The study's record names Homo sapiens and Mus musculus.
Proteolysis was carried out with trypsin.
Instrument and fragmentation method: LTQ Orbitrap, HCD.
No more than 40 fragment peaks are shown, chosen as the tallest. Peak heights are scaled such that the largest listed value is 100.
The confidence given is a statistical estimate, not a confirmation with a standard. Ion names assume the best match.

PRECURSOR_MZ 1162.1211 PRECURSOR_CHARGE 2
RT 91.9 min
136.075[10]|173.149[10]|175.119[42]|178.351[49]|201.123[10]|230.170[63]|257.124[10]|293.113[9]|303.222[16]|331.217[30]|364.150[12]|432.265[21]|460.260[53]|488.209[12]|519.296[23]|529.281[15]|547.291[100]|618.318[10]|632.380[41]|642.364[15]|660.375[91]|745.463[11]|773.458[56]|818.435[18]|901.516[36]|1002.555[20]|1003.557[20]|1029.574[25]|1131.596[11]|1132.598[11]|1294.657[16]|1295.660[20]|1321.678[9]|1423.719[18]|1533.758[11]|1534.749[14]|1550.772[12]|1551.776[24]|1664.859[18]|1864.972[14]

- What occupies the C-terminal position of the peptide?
  Arginine, R.

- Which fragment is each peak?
  y1 (175.119); y5 (618.318); y7 (818.435); y9 (1002.555); y10 (1131.596); y11 (1294.657); y13 (1550.772); b1 (331.217); b2 (460.260); b3 (547.291); b4 (660.375); b5 (773.458); b6 (901.516); b7 (1029.574); b9 (1321.678); y4-NH3 (488.209); y13-NH3 (1533.758); b3-H2O (529.281); b4-H2O (642.364); a1 (303.222); a2 (432.265); a3 (519.296); a4 (632.380); a5 (745.463); internal SL (201.123); internal QQ (257.124); internal YE (293.113); internal YEA (364.150); imm. Y (136.075); cleaved tag (230.170); y9 iso1 (1003.557); y10 iso1 (1132.598); y11 iso1 (1295.660); y13-NH3 iso1 (1534.749)

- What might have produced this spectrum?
    (tmt)-TESLIQQYEAISLLNSER (confident, 99%)

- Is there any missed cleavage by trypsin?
  Missed sites: 0.

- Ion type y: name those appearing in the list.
  y1, y5, y7, y9, y10, y11 and y13.

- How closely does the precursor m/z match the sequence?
  The expected m/z is 1162.1208, making the error +0.3 ppm.

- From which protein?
  Microtubule-actin cross-linking factor 1, isoforms 6/7 (MACF1, O94854, Homo sapiens), residues 1881 to 1898.